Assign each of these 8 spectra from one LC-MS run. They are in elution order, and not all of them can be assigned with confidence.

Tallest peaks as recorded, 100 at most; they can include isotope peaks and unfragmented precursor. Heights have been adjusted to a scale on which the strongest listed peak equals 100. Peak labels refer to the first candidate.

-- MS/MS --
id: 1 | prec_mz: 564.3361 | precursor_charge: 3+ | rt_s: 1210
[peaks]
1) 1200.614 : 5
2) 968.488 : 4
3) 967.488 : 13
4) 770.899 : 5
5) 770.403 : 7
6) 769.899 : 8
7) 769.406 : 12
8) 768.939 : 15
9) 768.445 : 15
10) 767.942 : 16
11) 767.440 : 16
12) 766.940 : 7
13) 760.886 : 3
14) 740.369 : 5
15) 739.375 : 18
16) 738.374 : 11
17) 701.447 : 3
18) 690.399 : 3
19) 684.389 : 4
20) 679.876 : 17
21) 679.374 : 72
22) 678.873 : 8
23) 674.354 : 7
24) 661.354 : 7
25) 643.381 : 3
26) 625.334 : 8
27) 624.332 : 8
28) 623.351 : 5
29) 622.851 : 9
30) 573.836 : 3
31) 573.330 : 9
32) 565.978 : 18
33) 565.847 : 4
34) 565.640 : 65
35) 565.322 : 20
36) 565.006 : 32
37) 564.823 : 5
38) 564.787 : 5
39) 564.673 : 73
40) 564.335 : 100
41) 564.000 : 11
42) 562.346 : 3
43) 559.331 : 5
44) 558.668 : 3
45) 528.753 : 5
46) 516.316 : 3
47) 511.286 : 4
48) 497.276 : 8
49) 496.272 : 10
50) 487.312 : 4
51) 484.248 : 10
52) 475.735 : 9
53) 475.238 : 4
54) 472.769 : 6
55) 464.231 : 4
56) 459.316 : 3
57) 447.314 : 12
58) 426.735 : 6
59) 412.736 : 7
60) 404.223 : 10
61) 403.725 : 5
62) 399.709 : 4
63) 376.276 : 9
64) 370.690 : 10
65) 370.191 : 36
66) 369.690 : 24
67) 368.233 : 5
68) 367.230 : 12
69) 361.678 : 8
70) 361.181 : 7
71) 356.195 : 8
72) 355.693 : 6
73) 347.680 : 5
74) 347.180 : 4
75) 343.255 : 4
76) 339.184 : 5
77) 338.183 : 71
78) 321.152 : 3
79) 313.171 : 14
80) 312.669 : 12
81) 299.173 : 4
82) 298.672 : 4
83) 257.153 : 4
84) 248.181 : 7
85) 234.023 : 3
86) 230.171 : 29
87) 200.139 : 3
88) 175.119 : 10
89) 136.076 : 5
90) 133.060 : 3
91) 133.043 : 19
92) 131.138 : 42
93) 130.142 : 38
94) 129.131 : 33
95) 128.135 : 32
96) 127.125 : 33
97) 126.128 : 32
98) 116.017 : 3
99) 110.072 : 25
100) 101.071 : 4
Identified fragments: 564.335 is prec+++ | 564.673 is prec+++ 13C | 131.138 is reporter ion | 130.142 is reporter ion | 127.125 is reporter ion | 129.131 is reporter ion | 128.135 is reporter ion | 565.006 is prec+++ 13C2 | 126.128 is reporter ion | 230.171 is cleaved tag | 447.314 is y2 | 376.276 is y1 | 622.851 is b7++ | 623.351 is b7++ 13C | 101.071 is Imm-Q | 558.668 is prec-NH3+++ | 690.399 is y4 | 562.346 is y3
Best hit: (tmt)-DK(tmt)EGIQN(deam)AK(tmt)
Chance of being right: 75%

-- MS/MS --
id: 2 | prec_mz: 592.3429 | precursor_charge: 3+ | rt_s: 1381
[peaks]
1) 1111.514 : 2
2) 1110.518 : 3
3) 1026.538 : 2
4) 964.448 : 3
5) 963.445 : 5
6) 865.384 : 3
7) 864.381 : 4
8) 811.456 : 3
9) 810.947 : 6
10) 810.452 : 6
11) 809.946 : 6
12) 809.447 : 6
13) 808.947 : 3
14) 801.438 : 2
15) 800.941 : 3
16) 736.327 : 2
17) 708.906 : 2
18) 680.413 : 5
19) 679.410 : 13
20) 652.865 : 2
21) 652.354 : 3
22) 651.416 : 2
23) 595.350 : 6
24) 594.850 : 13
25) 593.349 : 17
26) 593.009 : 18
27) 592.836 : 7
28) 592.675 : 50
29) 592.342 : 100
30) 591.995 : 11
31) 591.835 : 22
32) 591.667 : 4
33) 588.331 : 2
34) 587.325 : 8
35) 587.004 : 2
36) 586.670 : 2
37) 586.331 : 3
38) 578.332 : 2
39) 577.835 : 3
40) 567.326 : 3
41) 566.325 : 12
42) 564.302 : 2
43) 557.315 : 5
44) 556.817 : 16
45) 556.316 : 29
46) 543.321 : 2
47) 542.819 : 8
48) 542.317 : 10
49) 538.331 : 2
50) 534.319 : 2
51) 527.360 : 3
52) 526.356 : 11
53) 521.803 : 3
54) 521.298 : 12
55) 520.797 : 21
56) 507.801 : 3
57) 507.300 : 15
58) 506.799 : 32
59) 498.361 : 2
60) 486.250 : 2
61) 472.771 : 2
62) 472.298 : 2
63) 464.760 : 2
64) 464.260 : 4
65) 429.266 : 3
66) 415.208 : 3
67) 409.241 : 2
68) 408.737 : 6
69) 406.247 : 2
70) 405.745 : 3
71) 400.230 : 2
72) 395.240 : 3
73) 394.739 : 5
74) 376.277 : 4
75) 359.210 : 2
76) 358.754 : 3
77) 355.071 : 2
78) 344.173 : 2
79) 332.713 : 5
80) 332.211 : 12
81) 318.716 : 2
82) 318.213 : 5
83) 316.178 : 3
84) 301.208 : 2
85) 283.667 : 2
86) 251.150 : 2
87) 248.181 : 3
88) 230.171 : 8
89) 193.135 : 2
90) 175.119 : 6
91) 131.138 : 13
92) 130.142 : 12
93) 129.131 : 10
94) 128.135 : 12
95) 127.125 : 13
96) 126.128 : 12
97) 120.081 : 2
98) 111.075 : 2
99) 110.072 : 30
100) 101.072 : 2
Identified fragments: 592.342 is prec+++ | 592.675 is prec+++ 13C | 593.009 is prec+++ 13C2 | 593.349 is prec+++ 13C3 | 594.850 is y8++ | 127.125 is reporter ion | 131.138 is reporter ion | 126.128 is reporter ion | 128.135 is reporter ion | 130.142 is reporter ion | 129.131 is reporter ion | 587.325 is b3 | 230.171 is cleaved tag | 595.350 is y8++ 13C | 175.119 is y1 | 358.754 is y4++ | 652.354 is y9++ | 586.331 is prec-H2O+++ | 800.941 is b10++ | 359.210 is b1 | 586.670 is prec-H2O+++ 13C | 588.331 is b3 13C | 708.906 is y10++ | 587.004 is prec-H2O+++ 13C2 | 101.072 is Imm-Q | 801.438 is b10++ 13C | 472.298 is b2
Best hit: (tmt)-EIN(deam)TNQEALK(tmt)R
Chance of being right: 50%

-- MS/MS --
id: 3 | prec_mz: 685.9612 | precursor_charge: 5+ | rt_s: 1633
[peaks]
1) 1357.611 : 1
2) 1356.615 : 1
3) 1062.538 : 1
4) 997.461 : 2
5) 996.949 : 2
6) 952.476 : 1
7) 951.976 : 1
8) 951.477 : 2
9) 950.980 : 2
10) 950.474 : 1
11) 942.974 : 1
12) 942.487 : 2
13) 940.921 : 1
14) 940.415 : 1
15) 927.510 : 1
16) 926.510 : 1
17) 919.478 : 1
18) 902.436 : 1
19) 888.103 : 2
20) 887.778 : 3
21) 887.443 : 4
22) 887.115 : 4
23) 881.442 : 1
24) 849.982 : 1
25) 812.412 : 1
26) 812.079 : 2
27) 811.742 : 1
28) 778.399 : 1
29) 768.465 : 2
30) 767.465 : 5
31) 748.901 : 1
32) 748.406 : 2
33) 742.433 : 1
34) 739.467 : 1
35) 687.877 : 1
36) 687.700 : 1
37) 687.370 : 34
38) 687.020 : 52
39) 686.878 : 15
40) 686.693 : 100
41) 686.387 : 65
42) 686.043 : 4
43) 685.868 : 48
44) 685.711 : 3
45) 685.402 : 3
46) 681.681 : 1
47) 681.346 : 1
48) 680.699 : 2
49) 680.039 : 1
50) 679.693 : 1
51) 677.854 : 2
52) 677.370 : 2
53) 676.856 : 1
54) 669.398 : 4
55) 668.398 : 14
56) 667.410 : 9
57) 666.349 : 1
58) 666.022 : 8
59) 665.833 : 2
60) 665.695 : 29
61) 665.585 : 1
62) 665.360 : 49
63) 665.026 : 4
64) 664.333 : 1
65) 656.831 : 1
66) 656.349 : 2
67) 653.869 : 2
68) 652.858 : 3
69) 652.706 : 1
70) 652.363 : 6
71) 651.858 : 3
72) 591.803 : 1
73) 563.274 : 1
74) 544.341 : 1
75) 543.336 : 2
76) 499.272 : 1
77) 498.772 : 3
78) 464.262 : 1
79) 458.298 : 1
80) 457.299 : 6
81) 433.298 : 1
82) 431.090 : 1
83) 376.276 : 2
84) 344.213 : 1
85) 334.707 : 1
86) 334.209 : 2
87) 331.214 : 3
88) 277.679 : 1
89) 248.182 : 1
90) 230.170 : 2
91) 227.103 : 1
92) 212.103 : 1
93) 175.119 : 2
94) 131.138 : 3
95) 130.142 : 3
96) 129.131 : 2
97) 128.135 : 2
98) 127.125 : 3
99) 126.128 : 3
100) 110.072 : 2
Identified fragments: 668.398 is b4 | 667.410 is y4 | 457.299 is b2 | 767.465 is b5 | 887.443 is y20+++ 13C | 887.115 is y20+++ | 669.398 is b4 13C | 651.858 is y10++ | 127.125 is reporter ion | 887.778 is y20+++ 13C2 | 131.138 is reporter ion | 126.128 is reporter ion | 130.142 is reporter ion | 230.170 is cleaved tag | 129.131 is reporter ion | 128.135 is reporter ion | 812.079 is y18+++ 13C | 768.465 is b5 13C | 110.072 is Imm-H | 376.276 is y1 | 334.209 is y4++ | 458.298 is b2 13C | 739.467 is a5 | 344.213 is b1 | 811.742 is y18+++ | 433.298 is y2 | 812.412 is y18+++ 13C2 | 1062.538 is b15++ | 334.707 is y4++ 13C
Best hit: (tmt)-NIPNVPENDAN(deam)K(tmt)NEDPSSNHLPHGK(tmt)
Chance of being right: 30%
Other contenders: (tmt)-NIPNVPEN(deam)DANK(tmt)NEDPSSNHLPHGK(tmt) (prob. 30%); (tmt)-NIPNVPENDANK(tmt)N(deam)EDPSSNHLPHGK(tmt) (prob. 25%); (tmt)-NIPNVPENDANK(tmt)NEDPSSN(deam)HLPHGK(tmt) (prob. 5%)
Localization is not certain.

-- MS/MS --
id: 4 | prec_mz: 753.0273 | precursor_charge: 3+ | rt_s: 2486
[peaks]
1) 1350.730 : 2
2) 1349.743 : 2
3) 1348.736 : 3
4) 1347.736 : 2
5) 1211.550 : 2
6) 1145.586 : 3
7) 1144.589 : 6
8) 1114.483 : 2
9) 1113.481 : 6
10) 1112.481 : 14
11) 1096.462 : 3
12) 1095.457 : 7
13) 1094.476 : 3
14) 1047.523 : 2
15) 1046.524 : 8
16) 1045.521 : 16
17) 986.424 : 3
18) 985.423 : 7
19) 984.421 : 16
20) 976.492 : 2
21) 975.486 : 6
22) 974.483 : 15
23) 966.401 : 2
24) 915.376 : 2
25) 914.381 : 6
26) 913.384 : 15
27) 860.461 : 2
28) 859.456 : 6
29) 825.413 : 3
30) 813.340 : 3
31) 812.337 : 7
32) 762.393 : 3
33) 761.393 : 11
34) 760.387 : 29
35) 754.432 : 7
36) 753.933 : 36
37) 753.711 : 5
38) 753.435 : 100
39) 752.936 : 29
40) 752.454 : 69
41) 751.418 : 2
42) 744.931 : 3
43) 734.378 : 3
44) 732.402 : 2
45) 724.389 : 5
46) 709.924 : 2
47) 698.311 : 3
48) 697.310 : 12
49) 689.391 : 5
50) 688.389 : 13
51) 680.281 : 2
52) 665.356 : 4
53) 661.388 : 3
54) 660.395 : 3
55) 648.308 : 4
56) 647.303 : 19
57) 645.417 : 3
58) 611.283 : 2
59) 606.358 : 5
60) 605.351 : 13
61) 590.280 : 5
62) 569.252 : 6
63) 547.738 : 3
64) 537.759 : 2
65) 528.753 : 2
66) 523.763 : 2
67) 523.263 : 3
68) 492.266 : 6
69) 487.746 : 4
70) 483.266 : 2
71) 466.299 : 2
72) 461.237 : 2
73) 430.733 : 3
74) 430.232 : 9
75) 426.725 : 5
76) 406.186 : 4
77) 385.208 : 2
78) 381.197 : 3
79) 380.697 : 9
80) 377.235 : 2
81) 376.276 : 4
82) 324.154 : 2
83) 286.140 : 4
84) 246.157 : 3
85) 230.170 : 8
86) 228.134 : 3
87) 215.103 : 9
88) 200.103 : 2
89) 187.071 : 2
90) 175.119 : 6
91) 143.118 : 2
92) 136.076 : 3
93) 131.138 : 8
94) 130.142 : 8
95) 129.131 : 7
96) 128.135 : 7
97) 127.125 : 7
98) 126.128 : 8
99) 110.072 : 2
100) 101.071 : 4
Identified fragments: 760.387 is b5 | 647.303 is b4 | 1045.521 is b8 | 984.421 is y8 | 974.483 is b7 | 913.384 is y7 | 1112.481 is y9 | 697.310 is y5 | 761.393 is b5 13C | 215.103 is int(VD) | 230.170 is cleaved tag | 131.138 is reporter ion | 130.142 is reporter ion | 126.128 is reporter ion | 1046.524 is b8 13C | 127.125 is reporter ion | 985.423 is y8 13C | 129.131 is reporter ion | 128.135 is reporter ion | 1095.457 is y9-NH3 | 812.337 is y6 | 859.456 is b6 | 1113.481 is y9 13C | 175.119 is y1 | 1144.589 is b9 | 914.381 is y7 13C | 975.486 is b7 13C | 569.252 is y4 | 590.280 is b3 | 406.186 is y3 | 648.308 is b4 13C | 101.071 is Imm-Q | 286.140 is int(VDA) | 698.311 is y5 13C | 547.738 is y9-H2O++ | 762.393 is b5 13C2 | 136.076 is Imm-Y | 228.134 is int(VQ) | 1096.462 is y9-NH3 13C | 1145.586 is b9 13C | 1094.476 is y9-H2O | 986.424 is y8 13C2 | 813.340 is y6 13C | 246.157 is y2 | 860.461 is b6 13C | 1211.550 is y10 | 187.071 is int(EG) | 385.208 is int(GLVD) | 680.281 is y5-NH3 | 1114.483 is y9 13C2 | 1047.523 is b8 13C2 | 976.492 is b7 13C2 | 461.237 is b2 | 915.376 is y7 13C2 | 200.103 is int(QA)
Best hit: (tmt)-C(cam)AEGLVDAVQATDQYC(cam)AR as its M+1 isotope
Chance of being right: 99%
Modified residues: a TMT 6/10/11-plex tag on the N-terminus, carbamidomethylation on C1 and carbamidomethylation on C16; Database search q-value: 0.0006; Protein: Conserved oligomeric Golgi complex subunit 1 (Cog1, A0A8I6AFV4)

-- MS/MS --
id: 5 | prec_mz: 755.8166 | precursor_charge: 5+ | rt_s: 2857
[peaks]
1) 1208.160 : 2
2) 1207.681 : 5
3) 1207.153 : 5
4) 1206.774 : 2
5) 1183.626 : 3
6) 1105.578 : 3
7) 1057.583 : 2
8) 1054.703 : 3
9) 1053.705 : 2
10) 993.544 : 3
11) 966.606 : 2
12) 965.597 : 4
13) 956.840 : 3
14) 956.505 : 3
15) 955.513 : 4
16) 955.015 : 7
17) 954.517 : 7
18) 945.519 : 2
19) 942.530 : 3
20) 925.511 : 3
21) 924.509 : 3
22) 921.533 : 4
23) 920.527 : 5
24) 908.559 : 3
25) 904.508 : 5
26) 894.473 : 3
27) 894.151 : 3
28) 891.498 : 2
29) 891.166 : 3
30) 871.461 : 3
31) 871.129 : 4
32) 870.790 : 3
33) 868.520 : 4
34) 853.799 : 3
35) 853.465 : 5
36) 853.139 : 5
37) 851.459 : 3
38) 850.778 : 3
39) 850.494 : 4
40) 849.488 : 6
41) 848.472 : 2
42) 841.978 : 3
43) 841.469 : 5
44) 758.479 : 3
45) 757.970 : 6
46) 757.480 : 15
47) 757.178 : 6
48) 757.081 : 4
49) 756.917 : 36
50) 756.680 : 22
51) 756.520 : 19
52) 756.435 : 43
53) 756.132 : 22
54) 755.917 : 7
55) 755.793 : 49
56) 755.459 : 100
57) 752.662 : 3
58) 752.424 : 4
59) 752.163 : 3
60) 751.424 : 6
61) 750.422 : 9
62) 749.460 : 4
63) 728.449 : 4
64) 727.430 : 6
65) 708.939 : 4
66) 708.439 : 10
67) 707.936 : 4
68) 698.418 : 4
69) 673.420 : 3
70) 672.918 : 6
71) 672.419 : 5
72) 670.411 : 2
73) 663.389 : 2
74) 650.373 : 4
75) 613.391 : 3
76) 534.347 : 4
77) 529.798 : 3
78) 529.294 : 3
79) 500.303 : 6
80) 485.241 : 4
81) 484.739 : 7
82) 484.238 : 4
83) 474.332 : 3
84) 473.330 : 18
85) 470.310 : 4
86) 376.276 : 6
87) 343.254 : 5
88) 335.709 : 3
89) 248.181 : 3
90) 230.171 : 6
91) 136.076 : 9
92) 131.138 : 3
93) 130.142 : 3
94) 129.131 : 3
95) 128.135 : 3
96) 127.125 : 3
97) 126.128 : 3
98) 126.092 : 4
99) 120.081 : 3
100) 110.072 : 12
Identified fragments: 136.076 is Imm-Y | 954.517 is y18++ | 955.015 is y18++ 13C | 500.303 is b3 | 230.171 is cleaved tag | 727.430 is b6 | 853.465 is y21+++ 13C | 853.139 is y21+++ | 650.373 is int(YEK(tmt)) | 470.310 is y4 | 955.513 is y18++ 13C2 | 698.418 is y6 | 965.597 is y9 | 853.799 is y21+++ 13C2 | 130.142 is reporter ion | 908.559 is y8 | 127.125 is reporter ion | 924.509 is b9-H2O | 129.131 is reporter ion | 131.138 is reporter ion | 126.128 is reporter ion | 942.530 is b9 | 128.135 is reporter ion | 613.391 is b4 | 925.511 is b9-H2O 13C | 1105.578 is b10 | 848.472 is y16-H2O++ | 670.411 is b5 | 945.519 is y18-H2O++ | 966.606 is y9 13C
Best hit: (tmt)-GVNIGGAGSYIYEK(tmt)PPTEAPQVTGPIEVPVVR, carrying a sodium ion in place of a proton (+21.982 Da) at an undetermined site
Chance of being right: 40%

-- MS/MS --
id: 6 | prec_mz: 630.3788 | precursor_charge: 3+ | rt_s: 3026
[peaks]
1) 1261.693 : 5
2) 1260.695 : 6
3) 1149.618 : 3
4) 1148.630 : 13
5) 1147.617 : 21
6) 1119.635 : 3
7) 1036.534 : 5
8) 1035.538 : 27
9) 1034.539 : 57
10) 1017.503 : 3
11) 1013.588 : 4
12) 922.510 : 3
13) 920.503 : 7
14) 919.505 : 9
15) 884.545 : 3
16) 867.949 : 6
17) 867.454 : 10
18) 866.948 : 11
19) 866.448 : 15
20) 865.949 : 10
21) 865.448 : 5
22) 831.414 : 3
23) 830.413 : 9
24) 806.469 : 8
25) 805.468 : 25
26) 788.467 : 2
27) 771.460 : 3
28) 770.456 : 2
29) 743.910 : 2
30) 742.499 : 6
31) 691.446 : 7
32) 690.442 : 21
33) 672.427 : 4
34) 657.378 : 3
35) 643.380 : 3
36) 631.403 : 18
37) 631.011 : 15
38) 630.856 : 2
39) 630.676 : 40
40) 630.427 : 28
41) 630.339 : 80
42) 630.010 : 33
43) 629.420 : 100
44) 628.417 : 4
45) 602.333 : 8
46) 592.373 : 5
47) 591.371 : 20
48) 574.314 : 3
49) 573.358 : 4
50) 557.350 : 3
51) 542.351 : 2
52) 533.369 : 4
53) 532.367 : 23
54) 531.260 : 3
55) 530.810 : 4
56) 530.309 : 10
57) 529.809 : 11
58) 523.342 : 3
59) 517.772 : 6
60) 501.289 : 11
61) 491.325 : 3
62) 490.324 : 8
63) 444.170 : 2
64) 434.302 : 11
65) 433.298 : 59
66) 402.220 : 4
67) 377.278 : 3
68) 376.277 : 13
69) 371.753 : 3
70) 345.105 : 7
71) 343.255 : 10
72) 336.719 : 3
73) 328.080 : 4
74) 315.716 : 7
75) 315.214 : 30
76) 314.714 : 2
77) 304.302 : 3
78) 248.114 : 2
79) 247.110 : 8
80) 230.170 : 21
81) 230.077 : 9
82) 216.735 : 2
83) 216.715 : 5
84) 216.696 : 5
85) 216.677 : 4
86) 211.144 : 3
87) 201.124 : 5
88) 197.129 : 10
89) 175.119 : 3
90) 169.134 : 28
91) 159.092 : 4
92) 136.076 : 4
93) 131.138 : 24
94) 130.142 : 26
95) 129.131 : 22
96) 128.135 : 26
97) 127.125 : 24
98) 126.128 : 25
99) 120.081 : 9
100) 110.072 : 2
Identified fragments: 433.298 is y2 | 1034.539 is b7 | 315.214 is y4++ | 169.134 is int(PV-CO) | 1035.538 is b7 13C | 130.142 is reporter ion | 128.135 is reporter ion | 126.128 is reporter ion | 805.468 is b5 | 127.125 is reporter ion | 131.138 is reporter ion | 532.367 is y3 | 129.131 is reporter ion | 1147.617 is b8 | 690.442 is b4 | 230.170 is cleaved tag | 591.371 is b3 | 1148.630 is b8 13C | 376.277 is y1 | 434.302 is y2 13C | 197.129 is int(PV) | 343.255 is b1 | 919.505 is b6 | 120.081 is Imm-F | 230.077 is int(DN) | 806.469 is b5 13C | 490.324 is b2 | 345.105 is int(DNN(deam)) | 691.446 is b4 13C | 315.716 is y4++ 13C | 920.503 is b6 13C | 1260.695 is b9 | 742.499 is y5 | 201.124 is int(TV) | 592.373 is b3 13C | 1036.534 is b7 13C2 | 1261.693 is b9 13C | 533.369 is y3 13C | 573.358 is b3-H2O | 672.427 is b4-H2O | 211.144 is int(LP) | 491.325 is b2 13C | 377.278 is y1 13C | 1017.503 is b7-NH3 | 371.753 is y5++ | 444.170 is int(VDNN(deam))
Best hit: (tmt)-IFTVDNN(deam)LLPVGK(tmt)
Chance of being right: 98%
Modified residues: a TMT 6/10/11-plex tag on the N-terminus, deamidation on N7 and a TMT 6/10/11-plex tag on K13; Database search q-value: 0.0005; Protein: Complement C3 (C3, P01026)

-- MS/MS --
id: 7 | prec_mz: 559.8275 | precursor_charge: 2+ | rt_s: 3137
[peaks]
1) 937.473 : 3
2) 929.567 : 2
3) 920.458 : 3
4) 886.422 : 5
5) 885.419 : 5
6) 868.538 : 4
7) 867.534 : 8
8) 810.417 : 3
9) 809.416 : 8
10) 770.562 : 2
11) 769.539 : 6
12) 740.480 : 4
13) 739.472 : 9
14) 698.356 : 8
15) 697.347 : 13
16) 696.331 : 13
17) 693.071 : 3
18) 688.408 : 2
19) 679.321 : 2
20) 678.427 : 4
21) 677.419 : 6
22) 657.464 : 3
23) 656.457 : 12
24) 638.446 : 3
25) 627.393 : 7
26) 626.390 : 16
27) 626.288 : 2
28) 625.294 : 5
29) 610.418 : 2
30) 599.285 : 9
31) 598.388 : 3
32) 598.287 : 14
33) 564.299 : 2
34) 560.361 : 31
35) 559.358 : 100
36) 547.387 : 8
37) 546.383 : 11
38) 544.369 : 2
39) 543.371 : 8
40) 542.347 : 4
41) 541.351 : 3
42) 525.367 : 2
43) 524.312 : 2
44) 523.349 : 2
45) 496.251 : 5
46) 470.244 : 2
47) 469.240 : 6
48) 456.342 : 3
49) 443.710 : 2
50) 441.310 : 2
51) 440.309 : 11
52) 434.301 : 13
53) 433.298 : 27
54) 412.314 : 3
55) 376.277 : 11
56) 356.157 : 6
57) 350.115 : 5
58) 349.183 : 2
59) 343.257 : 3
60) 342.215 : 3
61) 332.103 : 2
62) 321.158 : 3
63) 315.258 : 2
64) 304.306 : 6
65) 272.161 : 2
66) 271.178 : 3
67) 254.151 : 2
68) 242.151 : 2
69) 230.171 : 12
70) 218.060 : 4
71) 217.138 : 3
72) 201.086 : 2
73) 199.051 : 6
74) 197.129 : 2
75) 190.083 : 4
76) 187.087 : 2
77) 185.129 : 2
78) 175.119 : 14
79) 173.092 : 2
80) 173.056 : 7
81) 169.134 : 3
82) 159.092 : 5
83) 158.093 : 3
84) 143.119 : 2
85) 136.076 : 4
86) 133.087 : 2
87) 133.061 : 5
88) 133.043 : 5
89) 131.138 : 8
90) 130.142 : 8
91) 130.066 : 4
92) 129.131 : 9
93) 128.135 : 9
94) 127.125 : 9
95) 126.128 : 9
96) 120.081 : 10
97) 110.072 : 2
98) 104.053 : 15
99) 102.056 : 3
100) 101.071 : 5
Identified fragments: 656.457 is b4 | 230.171 is cleaved tag | 126.128 is reporter ion | 127.125 is reporter ion | 128.135 is reporter ion | 129.131 is reporter ion | 130.142 is reporter ion | 131.138 is reporter ion | 543.371 is b3 | 173.056 is y2-NH3 | 769.539 is b5 | 133.043 is Imm-C(cam) | 133.061 is y1 | 350.115 is y3 | 190.083 is y2 | 343.257 is b1 | 657.464 is b4 13C | 638.446 is b4-H2O | 456.342 is b2 | 332.103 is y3-H2O | 315.258 is a1 | 525.367 is b3-H2O | 929.567 is b6
Best hit: (tmt)-ILSLIC(cam)GN
Chance of being right: 90%
Modified residues: a TMT 6/10/11-plex tag on the N-terminus and carbamidomethylation on C6; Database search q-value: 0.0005; Protein: Phospholipase A-2-activating protein (Plaa, P54319)

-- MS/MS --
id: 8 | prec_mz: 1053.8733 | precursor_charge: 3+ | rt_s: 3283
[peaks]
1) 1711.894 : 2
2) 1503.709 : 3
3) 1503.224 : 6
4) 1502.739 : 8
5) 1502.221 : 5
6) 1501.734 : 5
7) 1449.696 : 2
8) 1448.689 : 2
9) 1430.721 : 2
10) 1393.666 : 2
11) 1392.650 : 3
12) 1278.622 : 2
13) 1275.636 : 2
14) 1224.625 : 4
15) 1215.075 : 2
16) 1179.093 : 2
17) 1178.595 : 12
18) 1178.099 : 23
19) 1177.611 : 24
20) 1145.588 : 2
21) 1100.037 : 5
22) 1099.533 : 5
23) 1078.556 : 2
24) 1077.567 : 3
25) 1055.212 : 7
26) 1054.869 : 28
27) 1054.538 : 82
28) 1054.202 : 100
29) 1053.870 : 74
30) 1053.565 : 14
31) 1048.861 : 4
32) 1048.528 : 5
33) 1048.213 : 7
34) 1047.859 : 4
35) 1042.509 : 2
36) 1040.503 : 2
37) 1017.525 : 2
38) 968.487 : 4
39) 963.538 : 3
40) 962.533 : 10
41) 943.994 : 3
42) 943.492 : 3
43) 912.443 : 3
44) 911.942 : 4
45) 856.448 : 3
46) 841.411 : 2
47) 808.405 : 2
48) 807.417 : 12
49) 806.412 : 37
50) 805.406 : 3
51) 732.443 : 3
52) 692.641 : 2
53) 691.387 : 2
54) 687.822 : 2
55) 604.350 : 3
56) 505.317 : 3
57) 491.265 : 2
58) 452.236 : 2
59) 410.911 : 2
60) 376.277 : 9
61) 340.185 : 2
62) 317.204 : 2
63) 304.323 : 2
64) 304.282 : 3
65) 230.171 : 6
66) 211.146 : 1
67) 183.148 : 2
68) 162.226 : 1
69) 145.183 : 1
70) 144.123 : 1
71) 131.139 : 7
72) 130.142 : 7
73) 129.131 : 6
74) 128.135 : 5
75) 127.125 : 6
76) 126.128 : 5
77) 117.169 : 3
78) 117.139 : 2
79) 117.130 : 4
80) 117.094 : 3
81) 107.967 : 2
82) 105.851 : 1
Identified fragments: 1054.202 is prec+++ 13C | 1054.538 is prec+++ 13C2 | 1053.870 is prec+++ | 806.412 is b6 | 1054.869 is prec+++ 13C3 | 1177.611 is y19++ | 807.417 is b6 13C | 962.533 is y6 | 376.277 is y1 | 130.142 is reporter ion | 1048.213 is prec-NH3+++ | 131.139 is reporter ion | 129.131 is reporter ion | 127.125 is reporter ion | 230.171 is cleaved tag | 1099.533 is y7 | 126.128 is reporter ion | 128.135 is reporter ion | 1047.859 is prec-H2O+++ | 943.492 is y15++ | 732.443 is y4 | 943.994 is y15++ 13C | 856.448 is y13++ | 505.317 is y2 | 963.538 is y6 13C | 604.350 is b4 | 1449.696 is b12 13C | 491.265 is b3 | 1711.894 is y13 | 1145.588 is b9 | 340.185 is int(PLE) | 691.387 is b5 | 317.204 is b1 | 1430.721 is y10 | 183.148 is int(PL-CO) | 1278.622 is y21++ | 1448.689 is b12 | 211.146 is int(PL)
Best hit: (tmt)-SSSLSDPLEESSPIAAIFDTENLEK(tmt) + a sodium ion in place of a proton (+21.982 Da) (site open)
Chance of being right: 90%
Protein: Desmoplakin (Dsp, F1LMV6)

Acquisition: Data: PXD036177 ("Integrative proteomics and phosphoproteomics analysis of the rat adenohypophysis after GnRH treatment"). The sample is from Rattus norvegicus. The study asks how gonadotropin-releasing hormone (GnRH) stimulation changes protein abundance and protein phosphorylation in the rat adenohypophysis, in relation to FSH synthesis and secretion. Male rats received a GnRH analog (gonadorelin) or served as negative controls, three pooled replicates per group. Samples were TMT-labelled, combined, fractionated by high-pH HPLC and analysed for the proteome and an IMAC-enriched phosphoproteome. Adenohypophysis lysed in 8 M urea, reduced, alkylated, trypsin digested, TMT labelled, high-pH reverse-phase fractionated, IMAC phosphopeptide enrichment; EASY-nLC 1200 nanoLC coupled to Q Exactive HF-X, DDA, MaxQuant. Sample details: material: adenohypophysis; multiplexed conditions: negative control and GnRH (gonadorelin) treated. The proteins were cleaved with trypsin. Fragmented using HCD.